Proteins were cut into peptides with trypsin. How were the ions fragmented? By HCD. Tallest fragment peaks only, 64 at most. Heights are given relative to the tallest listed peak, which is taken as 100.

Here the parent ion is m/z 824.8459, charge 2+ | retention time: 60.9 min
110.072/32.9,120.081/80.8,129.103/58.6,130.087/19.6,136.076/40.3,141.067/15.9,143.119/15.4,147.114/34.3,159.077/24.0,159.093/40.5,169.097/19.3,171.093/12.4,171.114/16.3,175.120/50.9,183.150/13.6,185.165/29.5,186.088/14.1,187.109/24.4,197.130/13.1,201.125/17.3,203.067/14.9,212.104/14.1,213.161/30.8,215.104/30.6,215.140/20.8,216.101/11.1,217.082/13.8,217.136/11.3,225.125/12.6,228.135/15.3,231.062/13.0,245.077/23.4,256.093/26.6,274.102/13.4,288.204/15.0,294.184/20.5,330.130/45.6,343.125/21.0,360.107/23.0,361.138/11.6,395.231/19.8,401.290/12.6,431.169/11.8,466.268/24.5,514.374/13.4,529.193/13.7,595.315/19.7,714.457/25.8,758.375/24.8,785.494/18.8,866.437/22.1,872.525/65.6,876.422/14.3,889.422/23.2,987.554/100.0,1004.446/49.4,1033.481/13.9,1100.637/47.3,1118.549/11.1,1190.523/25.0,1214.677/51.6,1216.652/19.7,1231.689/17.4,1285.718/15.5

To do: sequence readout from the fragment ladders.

For the precursor at m/z 824.8459 in charge state 2+, the neutral mass is 1647.677 Da.

Stepping through the y ions from the C-terminus, beginning from water plus a proton (19.018):
y1 147.114: +128.096 = K
y2 294.184: +147.070 = F
y3 395.231: +101.047 = T
y4 466.268: +71.037 = A
y5 595.315: +129.047 = E
y6 758.375: +163.060 = Y
y7 889.422: +131.047 = M
y8 1004.446: +115.024 = D
y9 1190.523: +186.077 = W
From the final y ion to the full peptide (MH+): 458.16 = a stretch of undetermined residues

The b series is read from the N-terminus and starts from a proton (1.007):
b2 215.104: +214.097 = a gap that could be D + V
b3 330.130: +115.026 = D

The complement of y 1190.523 lies 129.04 from b 330.130: E

That gives [214.097 Da]DEWDMYEATFK; these steps do not settle the rest.

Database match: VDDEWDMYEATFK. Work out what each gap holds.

Gap 214.097 -> VD (214.095)
The peptide's calculated mass is 1647.676 Da.

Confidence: 0.99
Ions assigned: F immonium at 120.081, y1-H2O at 129.103, y1-NH3 at 130.087, Y immonium at 136.076, y1 at 147.114, W immonium at 159.093, a2 at 187.109, b2 at 215.104, y2 at 294.184, b3 at 330.130, internal DDE at 360.107, y3 at 395.231, y4 at 466.268, y5 at 595.315, y6 at 758.375, y7 at 889.422, y8 at 1004.446, y9 at 1190.523
Probable second peptide in the scan: ASDSANLDSAAELLLR (2+), giving b2 at 159.077, y1 at 175.120, y2 at 288.204, b4 at 361.138, y3 at 401.290, y4 at 514.374, y6 at 714.457, y7 at 785.494, y8 at 872.525, y9 at 987.554, y10 at 1100.637, y11 at 1214.677, y12 at 1285.718